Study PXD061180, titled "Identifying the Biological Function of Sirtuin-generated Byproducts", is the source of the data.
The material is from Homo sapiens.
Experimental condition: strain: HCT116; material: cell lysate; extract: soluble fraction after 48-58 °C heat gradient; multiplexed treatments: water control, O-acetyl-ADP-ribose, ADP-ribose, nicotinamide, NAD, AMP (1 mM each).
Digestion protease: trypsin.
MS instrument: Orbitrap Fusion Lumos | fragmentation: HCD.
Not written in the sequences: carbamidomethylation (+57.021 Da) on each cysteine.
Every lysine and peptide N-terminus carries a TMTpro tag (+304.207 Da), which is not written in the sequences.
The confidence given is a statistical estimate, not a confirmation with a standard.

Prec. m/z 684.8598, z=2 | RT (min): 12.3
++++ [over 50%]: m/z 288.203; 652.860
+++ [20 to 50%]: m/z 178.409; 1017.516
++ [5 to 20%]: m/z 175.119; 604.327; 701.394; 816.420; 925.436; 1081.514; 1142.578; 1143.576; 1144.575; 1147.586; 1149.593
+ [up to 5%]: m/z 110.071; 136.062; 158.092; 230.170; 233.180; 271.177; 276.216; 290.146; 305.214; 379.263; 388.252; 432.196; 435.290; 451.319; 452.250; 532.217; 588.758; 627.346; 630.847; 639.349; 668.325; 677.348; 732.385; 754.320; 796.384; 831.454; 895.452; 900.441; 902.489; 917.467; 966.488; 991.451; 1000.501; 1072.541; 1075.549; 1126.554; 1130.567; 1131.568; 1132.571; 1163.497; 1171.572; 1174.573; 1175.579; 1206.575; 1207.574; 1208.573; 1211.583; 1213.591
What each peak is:
parent-64^2 652.860
y2 288.203
b7-64 1017.516
y6 701.394
y1 175.119
y7 816.420
b3-64 604.327
b7 1081.514
y8 917.467
y2-17 271.177
b3 668.325
b4-64 732.385
b4 796.384
b5-64 831.454
y8-17 900.441
b6-64 902.489
y1-17 158.092
tag ion 305.214
b5 895.452
b1 452.250
b6 966.488
Putative peptide: M[+15.9949]TDQVADLR 0.99
Mods: oxidation on M1; Formula: C50[13C]7H98N14[15N]2O20S; Theoretical neutral mass: 1367.7040 Da; Backbone bonds with an ion: 8 of 8; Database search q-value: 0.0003; Measured neutral mass: 1367.705 Da; Peptide ends: one end was not made by the enzyme